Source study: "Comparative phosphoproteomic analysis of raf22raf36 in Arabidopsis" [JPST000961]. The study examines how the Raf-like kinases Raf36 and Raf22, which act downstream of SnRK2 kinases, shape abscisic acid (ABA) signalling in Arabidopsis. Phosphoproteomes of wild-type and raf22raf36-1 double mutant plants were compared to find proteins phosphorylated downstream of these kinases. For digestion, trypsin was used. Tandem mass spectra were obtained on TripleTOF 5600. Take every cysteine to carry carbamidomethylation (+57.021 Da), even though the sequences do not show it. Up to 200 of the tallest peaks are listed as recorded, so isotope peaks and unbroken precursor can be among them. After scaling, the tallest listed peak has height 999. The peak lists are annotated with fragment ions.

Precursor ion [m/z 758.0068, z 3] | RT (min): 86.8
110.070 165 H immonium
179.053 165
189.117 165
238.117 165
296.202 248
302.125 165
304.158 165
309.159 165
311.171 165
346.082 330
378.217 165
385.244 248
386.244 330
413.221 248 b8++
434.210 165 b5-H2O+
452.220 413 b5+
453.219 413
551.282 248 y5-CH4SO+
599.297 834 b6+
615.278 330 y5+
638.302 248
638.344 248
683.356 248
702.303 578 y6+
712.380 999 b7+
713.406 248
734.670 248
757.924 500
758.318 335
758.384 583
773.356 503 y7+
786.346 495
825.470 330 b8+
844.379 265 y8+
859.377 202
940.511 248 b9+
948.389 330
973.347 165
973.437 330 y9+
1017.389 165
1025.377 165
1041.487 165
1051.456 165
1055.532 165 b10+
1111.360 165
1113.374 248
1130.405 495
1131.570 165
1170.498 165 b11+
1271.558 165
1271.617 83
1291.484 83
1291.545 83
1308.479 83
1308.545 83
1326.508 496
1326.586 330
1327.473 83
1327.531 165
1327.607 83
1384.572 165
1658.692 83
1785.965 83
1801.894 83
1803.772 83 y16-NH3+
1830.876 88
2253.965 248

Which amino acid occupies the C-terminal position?
Lysine, i.e. K.

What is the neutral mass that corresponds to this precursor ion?
2270.999 Da, where the mass equals 3 times (m/z − 1.00728).

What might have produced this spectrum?
1. HGSIGFILDDDEEAASYTGM(ox)K, 0.99

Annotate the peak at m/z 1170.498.
m/z 1170.498: b11+, the first 11 residues (HGSIGFILDDD), charge 1+.

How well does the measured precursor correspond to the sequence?
Calc. m/z 758.0073, error -0.7 ppm.

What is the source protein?
Chaperone protein ClpD, chloroplastic (CLPD, P42762), residues 789 to 809 (shared; other genes: 1).